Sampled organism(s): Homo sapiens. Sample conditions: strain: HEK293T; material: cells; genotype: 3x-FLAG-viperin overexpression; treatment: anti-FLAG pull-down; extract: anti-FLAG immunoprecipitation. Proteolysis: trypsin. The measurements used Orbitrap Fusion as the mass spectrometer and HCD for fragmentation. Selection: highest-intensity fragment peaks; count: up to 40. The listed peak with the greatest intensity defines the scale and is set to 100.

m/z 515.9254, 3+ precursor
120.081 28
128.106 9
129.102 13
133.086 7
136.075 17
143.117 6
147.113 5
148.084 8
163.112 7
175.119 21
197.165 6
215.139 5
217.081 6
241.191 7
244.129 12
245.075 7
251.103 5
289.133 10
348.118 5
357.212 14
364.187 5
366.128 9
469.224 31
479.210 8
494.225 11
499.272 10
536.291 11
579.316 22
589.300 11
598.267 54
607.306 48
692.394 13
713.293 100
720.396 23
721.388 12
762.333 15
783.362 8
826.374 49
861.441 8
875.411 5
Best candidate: KDSYLILDEYMR
Confidence: 99%
Elemental formula: C69H108N16O22S | Matched intensity: 70% | Bonds covered: 8 of 11 | Organism: Homo sapiens | Order taken from the database: K1-D2, S3-Y4, Y10-M11
Fragment assignments: y1 = 175.12, y3 = 469.22, y4 = 598.27, y5 = 713.29, y6 = 826.37, b2 = 244.13, b4 = 494.23, b5 = 607.31, b6 = 720.40, y2-17 = 289.13, b5-18 = 589.30, a5 = 579.32, a6 = 692.39, int(DE-28) = 217.08, int(DE) = 245.08, int(SY) = 251.10, int(DSY-18) = 348.12, int(SYL) = 364.19, int(DSY) = 366.13, immonium Y = 136.08